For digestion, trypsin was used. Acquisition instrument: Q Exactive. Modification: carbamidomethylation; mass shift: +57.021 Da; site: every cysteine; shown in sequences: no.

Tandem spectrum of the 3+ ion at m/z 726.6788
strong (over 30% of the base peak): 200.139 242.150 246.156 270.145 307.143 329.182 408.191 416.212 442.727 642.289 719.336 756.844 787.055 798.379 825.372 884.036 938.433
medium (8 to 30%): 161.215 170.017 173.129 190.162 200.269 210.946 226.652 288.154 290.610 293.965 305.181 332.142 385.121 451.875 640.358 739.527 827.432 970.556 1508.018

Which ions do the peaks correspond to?
307.143: y2 | 408.191: y3 | 642.289: y5 | 798.379: y7 | 756.844: y13++ | 825.372: y14++ | 288.154: b3 | 416.212: b4 | 719.336: b13++ | 270.145: b3-H2O | 242.150: internal LQ | 329.182: internal SLQ

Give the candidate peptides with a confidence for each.
1) SSLQLHVDRNDDGVAYTCK [confident, 99%]